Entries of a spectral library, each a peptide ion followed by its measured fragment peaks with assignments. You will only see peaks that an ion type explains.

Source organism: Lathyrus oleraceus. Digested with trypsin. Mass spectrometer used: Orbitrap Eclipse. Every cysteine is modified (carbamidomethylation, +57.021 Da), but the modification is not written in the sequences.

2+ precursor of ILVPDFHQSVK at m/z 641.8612
```
120.081 | 1 imm(F)
129.102 | 14 y1-H2O
130.086 | 3 y1-NH3
147.113 | 5 y1
169.097 | 3 internal-SV-H2O
187.108 | 1 internal-SV
197.129 | 2 internal-VP
199.181 | 50 a2
227.176 | 61 b2
326.244 | 5 b3
470.239 | 3 y8-H2O^2+
479.244 | 47 y8^2+
528.778 | 14 y9^2+
842.417 | 1 y7-H2O
860.426 | 8 y7
939.467 | 6 y8-H2O
940.452 | 2 y8-NH3
957.479 | 100 y8
1056.546 | 14 y9
1169.631 | 1 y10
```
Conf.: 98%

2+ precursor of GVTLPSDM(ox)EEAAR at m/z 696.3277
```
129.102 | 20 a2
157.097 | 6 b2
175.119 | 2 y1
185.092 | 1 internal-PS
187.144 | 8 internal-TL-CO
215.139 | 1 internal-TL
230.150 | 1 a3
240.135 | 38 b3-H2O
258.145 | 37 b3
317.194 | 3 y3
343.235 | 3 a4
353.219 | 12 b4-H2O
371.230 | 2 b4
446.237 | 2 y4
479.218 | 8 y9-CH4SO^2+
502.215 | 3 y9-H2O^2+
511.217 | 59 y9^2+
535.762 | 1 y10-CH4SO^2+
567.760 | 8 y10^2+
575.278 | 2 y5
658.316 | 4 y6-CH4SO
722.315 | 5 y6
773.342 | 3 y7-CH4SO
837.340 | 5 y7
860.375 | 5 y8-CH4SO
924.372 | 12 y8
957.427 | 71 y9-CH4SO
1003.415 | 4 y9-H2O
1021.425 | 100 y9
1070.513 | 3 y10-CH4SO
1134.509 | 4 y10
1171.557 | 2 y11-CH4SO
1235.556 | 2 y11
```
Conf.: 99%

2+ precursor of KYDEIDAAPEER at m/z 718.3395
```
101.107 | 2 a1
136.075 | 7 imm(Y)
175.119 | 19 y1
199.107 | 3 internal-PE-CO
227.102 | 2 internal-PE
245.076 | 3 internal-DE
264.171 | 5 a2
274.155 | 7 b2-H2O
275.139 | 6 b2-NH3
279.097 | 5 internal-YD
287.135 | 2 y2-NH3
292.166 | 16 b2
298.139 | 1 internal-APE
304.161 | 33 y2
340.149 | 1 internal-DEI-H2O
356.145 | 2 internal-PEE
358.163 | 3 internal-DEI
379.198 | 2 a3
389.182 | 6 b3-H2O
390.166 | 3 b3-NH3
407.193 | 18 b3
408.140 | 9 internal-YDE
433.205 | 2 y3
508.241 | 7 a4
513.231 | 14 y4-NH3
518.226 | 6 b4-H2O
519.209 | 6 b4-NH3
521.225 | 3 internal-YDEI
530.257 | 44 y4
536.235 | 10 b4
584.264 | 3 y5-NH3
601.294 | 31 y5
621.324 | 18 a5
631.311 | 5 b5-H2O
649.320 | 16 b5
672.331 | 82 y6
709.334 | 15 precursor-H2O^2+
709.826 | 20 precursor-NH3^2+
736.352 | 2 a6
746.336 | 2 b6-H2O
747.317 | 2 b6-NH3
764.346 | 20 b6
770.336 | 3 y7-NH3
787.358 | 100 y7
807.388 | 2 a7
835.384 | 7 b7
878.426 | 3 a8
900.442 | 54 y8
906.419 | 18 b8
1011.472 | 6 y9-H2O
1029.485 | 47 y9
1126.505 | 2 y10-H2O
1127.491 | 3 y10-NH3
1132.518 | 7 b10
1144.511 | 100 y10
1261.555 | 2 b11
1289.559 | 1 y11-H2O
1307.575 | 53 y11
```
Conf.: 99%

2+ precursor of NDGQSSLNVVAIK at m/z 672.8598
```
101.071 | 2 imm(Q)
129.102 | 8 y1-H2O
130.086 | 10 y1-NH3
143.118 | 3 internal-VA-CO
147.113 | 21 y1
171.112 | 2 internal-VA
186.087 | 5 internal-GQ
202.082 | 17 a2
212.066 | 6 b2-H2O
213.050 | 7 b2-NH3
230.077 | 51 b2
260.197 | 12 y2
269.088 | 8 b3-H2O
270.072 | 7 b3-NH3
287.099 | 15 b3
301.114 | 6 internal-DGQ
313.188 | 3 internal-NVV
315.166 | 2 internal-SLN
331.234 | 32 y3
384.225 | 5 internal-NVVA
397.147 | 3 b4-H2O
398.131 | 6 b4-NH3
402.197 | 2 internal-SSLN
414.236 | 4 internal-SLNV
415.157 | 8 b4
430.303 | 25 y4
484.175 | 2 b5-H2O
485.164 | 3 b5-NH3
502.190 | 4 b5
520.812 | 4 y10-H2O^2+
529.372 | 9 y5
643.414 | 26 y6
756.498 | 27 y7
843.531 | 43 y8
898.397 | 3 b9-NH3
912.548 | 5 y9-H2O
915.416 | 4 b9
930.562 | 100 y9
1041.592 | 7 y10-NH3
1058.619 | 10 y10
1067.520 | 2 b11-H2O
1098.612 | 5 y11-NH3
1115.640 | 29 y11
```
Conf.: 99%

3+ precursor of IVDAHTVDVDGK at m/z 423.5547
```
110.071 | 68 imm(H)
129.102 | 61 y1-H2O
130.086 | 27 y1-NH3
147.113 | 33 y1
173.129 | 10 internal-TV-CO
185.165 | 55 a2
186.124 | 19 y2-H2O
187.108 | 16 y2-NH3
201.123 | 23 internal-TV
204.134 | 100 y2
209.103 | 16 internal-AH
213.160 | 7 b2
215.103 | 13 internal-VD
239.114 | 16 internal-HT
301.151 | 6 y3-H2O
310.151 | 5 internal-AHT
316.151 | 10 internal-TVD
319.161 | 28 y3
324.130 | 25 internal-DAH
418.230 | 22 y4
425.177 | 11 internal-DAHT
426.714 | 27 y8-H2O^2+
435.720 | 36 y8^2+
462.232 | 18 y9-H2O^2+
471.238 | 15 y9^2+
519.747 | 13 y10-H2O^2+
528.751 | 23 y10^2+
533.256 | 20 y5
569.280 | 10 y11-H2O^2+
578.286 | 25 y11^2+
614.318 | 5 y6-H2O
632.325 | 24 y6
715.362 | 10 y7-H2O
718.385 | 14 b7-H2O
733.372 | 62 y7
870.431 | 10 y8
```
Conf.: 99%